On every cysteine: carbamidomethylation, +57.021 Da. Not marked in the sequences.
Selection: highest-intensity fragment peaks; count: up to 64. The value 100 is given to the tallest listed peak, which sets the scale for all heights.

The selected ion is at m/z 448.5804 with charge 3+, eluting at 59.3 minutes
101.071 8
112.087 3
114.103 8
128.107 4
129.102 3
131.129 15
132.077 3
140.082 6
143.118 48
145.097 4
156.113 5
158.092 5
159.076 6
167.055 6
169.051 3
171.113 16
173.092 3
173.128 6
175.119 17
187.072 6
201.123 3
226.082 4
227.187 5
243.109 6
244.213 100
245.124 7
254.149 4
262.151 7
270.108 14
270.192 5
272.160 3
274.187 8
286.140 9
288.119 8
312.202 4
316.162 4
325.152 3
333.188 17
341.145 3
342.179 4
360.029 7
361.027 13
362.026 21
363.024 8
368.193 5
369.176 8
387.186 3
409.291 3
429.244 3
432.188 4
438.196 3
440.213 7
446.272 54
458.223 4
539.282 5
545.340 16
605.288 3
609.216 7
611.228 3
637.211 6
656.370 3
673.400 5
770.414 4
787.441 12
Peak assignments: y1+ +R 175.119, y2+ +S 262.151, y3+ +A 333.188, y4+ +L 446.272, y5+ +V 545.340, y6+ +Q 673.400, y7+ +N 787.441, b2+ +AV 171.113, b3+ +D 286.140, b5+ +AT 458.223, y1-NH3+ 158.092, y2-NH3+ 245.124, y3-NH3+ 316.162, y4-NH3+ 429.244, y6-NH3+ 656.370, y7-NH3+ 770.414, b5-H2O+ 440.213, b6-H2O+ 539.282, a2+ 143.118, int. AT-CO 145.097, int. AS 159.076, int. AT 173.092, int. TV-CO 173.128, int. DA 187.072, int. TV 201.123, int. NQ 243.109, int. ATV-H2O 254.149, int. DAT-H2O 270.108, int. ATV 272.160, int. DAT 288.119, int. VNQ 342.179, int. VDAT 387.186, imm(Q) 101.071, imm(R-NH3) 112.087
Peptide candidates: {"AVDATVNQVLASR": "high, 98%"}
Modified residues: none
Precursor error: -0.8 ppm
Matched intensity: 54%
Protein: Protein disulfide-isomerase A6 (PDIA6, Q15084)
Residues: 219-231
Organism: Homo sapiens
Measured neutral mass: 1342.719 Da
Stretches of unproven order: A1-V2, A4-T5

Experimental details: Origin (species): Homo sapiens. Precursors were fragmented using HCD.